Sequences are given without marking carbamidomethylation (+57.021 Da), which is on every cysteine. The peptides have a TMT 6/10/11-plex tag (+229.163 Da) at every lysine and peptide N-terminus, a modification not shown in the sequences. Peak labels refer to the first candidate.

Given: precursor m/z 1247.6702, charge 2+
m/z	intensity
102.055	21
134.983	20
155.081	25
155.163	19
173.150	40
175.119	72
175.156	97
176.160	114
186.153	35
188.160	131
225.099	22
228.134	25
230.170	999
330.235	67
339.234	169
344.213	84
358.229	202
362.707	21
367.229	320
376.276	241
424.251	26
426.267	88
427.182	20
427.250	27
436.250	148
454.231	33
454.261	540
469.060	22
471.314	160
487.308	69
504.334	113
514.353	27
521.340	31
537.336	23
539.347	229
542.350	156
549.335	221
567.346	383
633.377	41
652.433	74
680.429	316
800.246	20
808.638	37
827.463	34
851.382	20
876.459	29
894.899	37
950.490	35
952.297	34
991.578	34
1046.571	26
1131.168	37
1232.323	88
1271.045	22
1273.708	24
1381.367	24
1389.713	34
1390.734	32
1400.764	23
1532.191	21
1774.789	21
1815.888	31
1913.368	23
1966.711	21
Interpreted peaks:
y1+ +K 376.276
y2+ +Q 504.334
y3+ +E 633.377
y5+ +NE 876.459
y7+ +GL 1046.571
b1+ +H 367.229
b2+ +S 454.261
b3+ +I 567.346
b4+ +L 680.429
b7+ +PVD 991.578
y2-NH3+ 487.308
b2-H2O+ 436.250
b3-H2O+ 549.335
a1+ 339.234
a2+ 426.267
a3+ 539.347
a4+ 652.433
internal IN 228.134
internal PVDD 427.182
Imm-E 102.055
whole tag 230.170
Assignment: HSILPVDDDINGLNEEQK, 0.99
Mass error: +5.7 ppm
Cleavages seen: 10 of 17
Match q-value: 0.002
Protein: Isovaleryl-CoA dehydrogenase, mitochondrial (Ivd, Q9JHI5)
Location: 31-48
Species: Mus musculus
Measured neutral mass: 2493.326 Da
Cleavage: one end was not made by the enzyme
Residues whose order the peaks leave open: P5-D7, D8-N11, G12-L13, N14-E15

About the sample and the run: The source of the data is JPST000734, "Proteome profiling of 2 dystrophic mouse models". Sample source (organism): Mus musculus. The peptides result from digestion with trypsin. Acquisition details: instrument Q Exactive, fragmentation HCD.